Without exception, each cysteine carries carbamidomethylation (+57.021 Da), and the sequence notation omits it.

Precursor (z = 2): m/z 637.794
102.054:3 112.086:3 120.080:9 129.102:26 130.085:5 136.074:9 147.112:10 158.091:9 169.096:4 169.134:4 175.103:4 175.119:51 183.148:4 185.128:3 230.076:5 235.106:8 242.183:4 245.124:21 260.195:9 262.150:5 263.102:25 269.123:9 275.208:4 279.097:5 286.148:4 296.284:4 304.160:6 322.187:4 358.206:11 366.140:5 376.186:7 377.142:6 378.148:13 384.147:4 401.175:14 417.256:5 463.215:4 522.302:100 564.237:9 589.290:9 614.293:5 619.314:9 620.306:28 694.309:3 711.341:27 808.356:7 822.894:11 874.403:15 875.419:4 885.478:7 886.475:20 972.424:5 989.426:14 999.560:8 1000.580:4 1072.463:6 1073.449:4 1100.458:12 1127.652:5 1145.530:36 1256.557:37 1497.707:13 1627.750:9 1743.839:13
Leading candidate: ERDYPFYER (99%)
Mods: none | Calculated monoisotopic mass: 1273.5728 Da | Matched intensity: 34% | Backbone bonds with an ion: 8 of 8 | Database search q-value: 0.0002 | Neutral mass: 1273.573 Da | Residues the ladder does not order: none
Ions assigned: [(175.12, "y1"), (1145.53, "y8"), (711.34, "y5"), (874.40, "y6"), (401.18, "b3"), (989.43, "y7"), (1100.46, "b8"), (269.12, "b2-NH3"), (136.07, "immonium Y"), (158.09, "y1-NH3"), (564.24, "b4"), (120.08, "immonium F"), (808.36, "b6"), (1072.46, "a8"), (304.16, "y2"), (614.29, "y4"), (384.15, "b3-NH3"), (286.15, "b2"), (102.05, "a1"), (694.31, "y5-NH3"), (112.09, "immonium R-NH3")]

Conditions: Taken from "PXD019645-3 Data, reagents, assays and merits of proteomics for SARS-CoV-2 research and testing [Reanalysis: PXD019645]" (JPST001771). The study provides deep proteomes of cell line models used in SARS-CoV-2 research (Calu-3, Caco-2, ACE2-transfected A549, Vero E6) and follows proteome changes upon SARS-CoV-2 infection of Vero E6 cells. It also builds spectral libraries for DIA and PRM assays of viral proteins. Sample conditions: material: cells. The proteins were cleaved with trypsin. Instrument: Orbitrap Fusion Lumos.